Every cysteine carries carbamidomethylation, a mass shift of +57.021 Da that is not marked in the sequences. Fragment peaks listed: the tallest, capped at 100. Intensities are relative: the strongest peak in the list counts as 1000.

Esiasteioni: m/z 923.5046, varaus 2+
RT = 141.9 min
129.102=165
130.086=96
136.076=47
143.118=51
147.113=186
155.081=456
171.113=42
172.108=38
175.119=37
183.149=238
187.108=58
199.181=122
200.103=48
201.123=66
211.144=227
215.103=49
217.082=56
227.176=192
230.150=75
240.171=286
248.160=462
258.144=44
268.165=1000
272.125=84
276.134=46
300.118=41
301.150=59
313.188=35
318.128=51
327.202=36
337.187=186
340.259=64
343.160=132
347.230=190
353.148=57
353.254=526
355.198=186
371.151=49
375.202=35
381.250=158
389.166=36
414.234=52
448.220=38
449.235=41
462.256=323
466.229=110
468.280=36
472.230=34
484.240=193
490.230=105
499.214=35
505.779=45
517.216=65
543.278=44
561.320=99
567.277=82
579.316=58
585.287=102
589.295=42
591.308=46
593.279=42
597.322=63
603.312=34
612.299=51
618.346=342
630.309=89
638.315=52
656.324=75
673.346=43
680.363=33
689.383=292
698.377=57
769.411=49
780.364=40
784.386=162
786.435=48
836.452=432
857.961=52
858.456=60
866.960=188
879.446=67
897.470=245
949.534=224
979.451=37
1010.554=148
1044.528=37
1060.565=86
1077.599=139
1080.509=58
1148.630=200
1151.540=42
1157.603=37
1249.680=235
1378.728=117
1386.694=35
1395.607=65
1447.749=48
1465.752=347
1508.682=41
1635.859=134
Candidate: LPGISETAQIFAGVDVTK (0.99)
PTMs: none; Chemical formula: C83H136N20O27; Precursor error: +3.4 ppm; Explained intensity: 79%; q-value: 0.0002; Organism: Caenorhabditis elegans
Fragment assignments: 147.113 is y1; 248.160 is y2; 347.230 is y3; 462.256 is y4; 561.320 is y5; 618.346 is y6; 689.383 is y7; 836.452 is y8; 949.534 is y9; 1077.599 is y10; 1148.630 is y11; 1249.680 is y12; 1378.728 is y13; 1465.752 is y14; 1635.859 is y16; 866.960 is y17^2; 211.144 is b2; 268.165 is b3; 381.250 is b4; 468.280 is b5; 597.322 is b6; 698.377 is b7; 769.411 is b8; 897.470 is b9; 1010.554 is b10; 129.102 is y1-H2O; 130.086 is y1-NH3; 230.150 is y2-H2O; 1060.565 is y10-NH3; 1447.749 is y14-H2O; 857.961 is y17-H2O^2; 858.456 is y17-NH3^2; 579.316 is b6-H2O; 680.363 is b7-H2O; 183.149 is a2; 240.171 is a3; 353.254 is a4; 143.118 is internal-GI-CO; 155.081 is internal-PG; 171.113 is internal-GI; 172.108 is internal-AQ-CO; 187.108 is internal-VD-CO; 200.103 is internal-AQ; 201.123 is internal-IS; 215.103 is internal-VD; 217.082 is internal-SE; 258.144 is internal-GIS; 272.125 is internal-GVD; 276.134 is internal-FAG; 300.118 is internal-SET-H2O; 301.150 is internal-TAQ; 313.188 is internal-AQI; 318.128 is internal-SET; 343.160 is internal-AGVD; 355.198 is internal-PGIS; 375.202 is internal-FAGV; 389.166 is internal-SETA; 414.234 is internal-TAQI; 484.240 is internal-PGISE; 585.287 is internal-PGISET

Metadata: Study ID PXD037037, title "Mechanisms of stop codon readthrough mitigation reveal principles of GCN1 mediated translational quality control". The study covers Caenorhabditis elegans and Homo sapiens. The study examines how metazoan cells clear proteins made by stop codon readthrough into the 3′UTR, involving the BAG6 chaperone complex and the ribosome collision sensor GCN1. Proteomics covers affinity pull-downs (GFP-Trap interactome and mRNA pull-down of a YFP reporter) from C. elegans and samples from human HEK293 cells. Protease: trypsin. Peptides were fragmented with HCD and the spectra were recorded on Q Exactive HF.